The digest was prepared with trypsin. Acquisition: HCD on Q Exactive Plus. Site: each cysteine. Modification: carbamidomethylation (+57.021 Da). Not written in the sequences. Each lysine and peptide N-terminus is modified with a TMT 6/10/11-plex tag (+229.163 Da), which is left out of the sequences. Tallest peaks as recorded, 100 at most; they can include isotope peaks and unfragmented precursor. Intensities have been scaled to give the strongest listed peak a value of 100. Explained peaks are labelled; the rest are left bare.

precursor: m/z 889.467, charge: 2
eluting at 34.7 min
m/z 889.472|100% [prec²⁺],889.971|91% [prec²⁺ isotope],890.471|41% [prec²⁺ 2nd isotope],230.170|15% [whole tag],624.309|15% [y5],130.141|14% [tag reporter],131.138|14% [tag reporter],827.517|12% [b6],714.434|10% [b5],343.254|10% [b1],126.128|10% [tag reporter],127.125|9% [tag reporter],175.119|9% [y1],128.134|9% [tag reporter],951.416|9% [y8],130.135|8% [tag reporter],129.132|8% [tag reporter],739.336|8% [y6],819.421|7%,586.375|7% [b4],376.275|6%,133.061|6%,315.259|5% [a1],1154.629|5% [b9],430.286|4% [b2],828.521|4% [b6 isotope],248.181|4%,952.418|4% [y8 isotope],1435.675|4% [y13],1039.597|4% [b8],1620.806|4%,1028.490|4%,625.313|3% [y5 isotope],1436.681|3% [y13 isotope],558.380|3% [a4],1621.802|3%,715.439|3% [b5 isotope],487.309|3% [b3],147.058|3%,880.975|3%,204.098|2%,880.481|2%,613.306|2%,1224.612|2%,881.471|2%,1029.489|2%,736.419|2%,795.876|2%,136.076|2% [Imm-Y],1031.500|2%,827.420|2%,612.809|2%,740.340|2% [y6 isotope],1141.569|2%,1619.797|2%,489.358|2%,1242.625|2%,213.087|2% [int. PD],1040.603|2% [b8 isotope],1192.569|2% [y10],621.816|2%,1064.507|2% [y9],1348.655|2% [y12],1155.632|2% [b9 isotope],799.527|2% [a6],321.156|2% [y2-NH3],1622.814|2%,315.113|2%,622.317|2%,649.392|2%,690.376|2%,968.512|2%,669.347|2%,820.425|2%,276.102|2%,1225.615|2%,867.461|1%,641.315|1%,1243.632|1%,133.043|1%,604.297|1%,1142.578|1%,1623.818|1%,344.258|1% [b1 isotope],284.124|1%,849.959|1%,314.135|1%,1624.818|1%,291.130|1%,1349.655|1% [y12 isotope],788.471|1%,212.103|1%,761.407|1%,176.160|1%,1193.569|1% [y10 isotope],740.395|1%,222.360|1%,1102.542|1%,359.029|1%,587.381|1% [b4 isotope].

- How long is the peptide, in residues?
  14 residues in total.

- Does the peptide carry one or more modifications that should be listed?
  Nope.

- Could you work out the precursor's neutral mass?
  Using (m/z − 1.00728) × 2, the mass is 1776.919 Da.

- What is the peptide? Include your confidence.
  * LSGVQIPDDNTAYR [high]

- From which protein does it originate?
  NADH-quinone oxidoreductase subunit L (E8L03_00070, A0ABX6NB69), residues 586 to 599; number of other genes with the same peptide: 1.

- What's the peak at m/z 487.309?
  It is b3 at m/z 487.309: the first 3 residues (LSG), charge 1+.

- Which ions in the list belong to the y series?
  y1, y5, y6, y8, y9, y10, y12 and y13.